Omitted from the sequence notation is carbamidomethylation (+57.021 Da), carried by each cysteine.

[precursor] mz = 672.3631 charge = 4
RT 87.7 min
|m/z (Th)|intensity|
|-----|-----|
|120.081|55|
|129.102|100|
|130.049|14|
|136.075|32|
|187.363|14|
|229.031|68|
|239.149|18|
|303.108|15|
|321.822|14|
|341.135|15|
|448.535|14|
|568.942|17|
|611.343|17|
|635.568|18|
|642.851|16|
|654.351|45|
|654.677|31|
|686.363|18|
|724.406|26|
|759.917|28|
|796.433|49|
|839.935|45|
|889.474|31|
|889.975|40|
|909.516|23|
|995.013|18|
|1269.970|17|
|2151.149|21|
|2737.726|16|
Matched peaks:
* 724.406 = y13++
* 759.917 = y14++ +A
* 839.935 = y15++ +C
* 889.474 = y16++ +V
* 611.343 = b7+
* 796.433 = b9+ +QG
* 909.516 = b10+ +I
* 129.102 = y1-H2O+
* 136.075 = immonium Y
* 889.975 = y16++ M+1
First choice: KPIGSGAQGIVCAAYDAVLDRNVAIK (possible)

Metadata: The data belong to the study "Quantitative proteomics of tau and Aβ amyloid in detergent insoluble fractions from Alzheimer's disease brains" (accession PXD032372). Species: Homo sapiens. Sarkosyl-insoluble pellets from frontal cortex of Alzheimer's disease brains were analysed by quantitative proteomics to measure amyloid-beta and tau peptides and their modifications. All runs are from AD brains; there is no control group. Sample conditions: material: frontal cortex; clinical group: Alzheimer's disease. For digestion, Lys-N was used. Which instrument and fragmentation? Orbitrap Eclipse and HCD.